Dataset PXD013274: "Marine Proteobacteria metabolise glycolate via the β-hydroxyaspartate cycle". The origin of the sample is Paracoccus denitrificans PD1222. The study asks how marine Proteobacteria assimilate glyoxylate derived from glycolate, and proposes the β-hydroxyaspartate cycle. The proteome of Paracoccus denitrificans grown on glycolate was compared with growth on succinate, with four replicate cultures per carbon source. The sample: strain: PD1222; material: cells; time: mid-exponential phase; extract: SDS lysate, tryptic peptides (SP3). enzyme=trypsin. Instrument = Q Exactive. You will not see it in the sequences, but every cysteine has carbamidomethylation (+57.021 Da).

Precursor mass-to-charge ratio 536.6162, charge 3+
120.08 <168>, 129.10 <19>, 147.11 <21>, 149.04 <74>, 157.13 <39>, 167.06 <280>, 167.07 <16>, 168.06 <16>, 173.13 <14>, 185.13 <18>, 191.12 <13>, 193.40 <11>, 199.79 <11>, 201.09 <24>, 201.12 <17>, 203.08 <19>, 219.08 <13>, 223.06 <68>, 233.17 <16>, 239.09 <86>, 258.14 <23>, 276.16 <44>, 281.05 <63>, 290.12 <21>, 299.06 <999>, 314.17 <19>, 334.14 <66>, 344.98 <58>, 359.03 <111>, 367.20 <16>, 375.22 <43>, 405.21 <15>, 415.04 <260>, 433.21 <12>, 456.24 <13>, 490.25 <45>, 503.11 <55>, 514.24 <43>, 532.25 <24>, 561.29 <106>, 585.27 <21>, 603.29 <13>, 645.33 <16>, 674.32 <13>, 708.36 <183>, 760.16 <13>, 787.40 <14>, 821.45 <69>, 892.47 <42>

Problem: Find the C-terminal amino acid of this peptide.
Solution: Lysine, K.

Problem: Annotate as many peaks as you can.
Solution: 147.11 (y1 +K), 276.16 (y2 +E), 375.22 (y3 +V), 490.25 (y4 +D), 561.29 (y5 +A), 708.36 (y6 +F), 821.45 (y7 +L), 892.47 (y8 +A), 201.12 (b2 +LS), 532.25 (b5 +MAE), 645.33 (b6 +L), 787.40 (b8 +AA), 129.10 (y1-H2O), 258.14 (y2-H2O), 514.24 (b5-H2O), 173.13 (a2), 290.12 (SMA internal), 314.17 (AEL internal), 334.14 (FAD internal), 433.21 (FADV internal), 120.08 (immonium F)

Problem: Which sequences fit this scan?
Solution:
  LSMAELAALFADVEK, 99%

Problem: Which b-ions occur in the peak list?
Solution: b2, b5, b6 and b8.

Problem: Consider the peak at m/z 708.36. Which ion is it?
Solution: m/z 708.36 is assigned as y6, that is, the last 6 residues (FADVEK), charge 1+.

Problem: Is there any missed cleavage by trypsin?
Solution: It has none.